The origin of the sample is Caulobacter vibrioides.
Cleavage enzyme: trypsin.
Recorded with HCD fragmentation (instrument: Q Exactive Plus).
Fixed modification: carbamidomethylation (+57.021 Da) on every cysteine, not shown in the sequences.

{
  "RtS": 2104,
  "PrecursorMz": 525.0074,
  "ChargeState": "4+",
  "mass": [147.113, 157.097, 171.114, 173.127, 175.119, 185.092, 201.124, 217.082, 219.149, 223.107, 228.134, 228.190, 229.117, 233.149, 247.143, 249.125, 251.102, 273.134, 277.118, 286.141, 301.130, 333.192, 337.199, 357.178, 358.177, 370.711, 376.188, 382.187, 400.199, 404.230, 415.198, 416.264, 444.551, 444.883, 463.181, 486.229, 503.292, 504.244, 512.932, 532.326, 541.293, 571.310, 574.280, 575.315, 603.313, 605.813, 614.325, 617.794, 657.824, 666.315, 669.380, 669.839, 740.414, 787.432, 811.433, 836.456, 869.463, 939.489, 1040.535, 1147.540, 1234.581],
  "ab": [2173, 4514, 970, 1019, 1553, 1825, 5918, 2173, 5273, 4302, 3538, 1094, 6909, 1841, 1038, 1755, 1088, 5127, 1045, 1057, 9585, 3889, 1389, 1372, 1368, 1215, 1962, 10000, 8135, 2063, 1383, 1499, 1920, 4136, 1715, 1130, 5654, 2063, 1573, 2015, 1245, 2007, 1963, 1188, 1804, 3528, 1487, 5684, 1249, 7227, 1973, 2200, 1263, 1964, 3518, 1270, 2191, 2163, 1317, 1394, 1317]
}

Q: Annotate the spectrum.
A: {"y1": 147.11, "a2": 201.12, "VGA internal": 228.13, "b2": 229.12, "y2": 333.19, "AHK internal": 337.20, "b3-H2O": 358.18, "y6++": 370.71, "b3": 376.19, "y3": 404.23, "y11+++": 444.55, "PSYD internal": 463.18, "y4": 532.33, "y9++": 574.28, "a6": 575.32, "b6": 603.31, "y10++": 617.79, "y11++": 666.32, "y5": 669.38, "y6": 740.41, "y7": 869.46, "y9": 1147.54, "y10": 1234.58}

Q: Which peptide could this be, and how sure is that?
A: VEFVGAYPSYDEAHKAWK
Posterior probability: 99%

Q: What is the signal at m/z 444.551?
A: At m/z 444.551: y11+++, corresponding to the last 11 residues (PSYDEAHKAWK), charge 3+.